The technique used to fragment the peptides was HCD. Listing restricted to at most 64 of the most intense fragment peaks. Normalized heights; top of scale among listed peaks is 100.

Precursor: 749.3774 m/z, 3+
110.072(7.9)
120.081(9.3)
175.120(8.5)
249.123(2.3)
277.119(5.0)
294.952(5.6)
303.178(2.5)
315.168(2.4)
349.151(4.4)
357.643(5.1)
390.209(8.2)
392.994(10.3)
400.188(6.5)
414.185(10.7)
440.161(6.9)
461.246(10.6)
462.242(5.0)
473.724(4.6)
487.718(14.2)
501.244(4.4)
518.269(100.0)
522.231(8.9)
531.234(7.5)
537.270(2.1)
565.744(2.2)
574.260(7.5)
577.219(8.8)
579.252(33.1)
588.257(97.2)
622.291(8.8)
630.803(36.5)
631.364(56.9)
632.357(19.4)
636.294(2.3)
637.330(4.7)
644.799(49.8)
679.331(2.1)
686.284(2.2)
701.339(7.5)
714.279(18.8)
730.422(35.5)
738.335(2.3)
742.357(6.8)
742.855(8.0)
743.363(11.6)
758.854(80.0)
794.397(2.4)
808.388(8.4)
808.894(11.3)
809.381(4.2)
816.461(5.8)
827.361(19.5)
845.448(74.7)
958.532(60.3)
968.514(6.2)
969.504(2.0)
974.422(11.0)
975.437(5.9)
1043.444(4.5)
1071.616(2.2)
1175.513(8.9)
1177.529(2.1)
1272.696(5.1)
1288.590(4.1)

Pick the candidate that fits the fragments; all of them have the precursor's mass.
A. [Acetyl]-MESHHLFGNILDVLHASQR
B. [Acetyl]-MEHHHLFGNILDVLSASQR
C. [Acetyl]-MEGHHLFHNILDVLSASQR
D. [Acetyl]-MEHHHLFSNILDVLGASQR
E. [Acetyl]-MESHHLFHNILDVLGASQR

Answer: D

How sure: secure
What each peak is:
| m/z | ion |
|---|---|
| 175.120 | y1+ |
| 303.178 | y2+ |
| 390.209 | y3+ |
| 461.246 | y4+ |
| 518.269 | y5+ |
| 730.422 | y7+ |
| 845.448 | y8+ |
| 958.532 | y9+ |
| 1071.616 | y10+ |
| 1272.696 | y12+ |
| 440.161 | b3+ |
| 577.219 | b4+ |
| 714.279 | b5+ |
| 357.643 | b5++ |
| 827.361 | b6+ |
| 414.185 | b6++ |
| 974.422 | b7+ |
| 487.718 | b7++ |
| 531.234 | b8++ |
| 1175.513 | b9+ |
| 588.257 | b9++ |
| 1288.590 | b10+ |
| 644.799 | b10++ |
| 701.339 | b11++ |
| 758.854 | b12++ |
| 808.388 | b13++ |
| 501.244 | y5-NH3+ |
| 1043.444 | b8-H2O+ |
| 522.231 | b8-H2O++ |
| 579.252 | b9-H2O++ |
| 686.284 | a5+ |
| 315.168 | int(SNI) |
| 349.151 | int(FSN) |
| 110.072 | H immonium |
| 120.081 | F immonium |
| 808.894 | b13++ M+1 |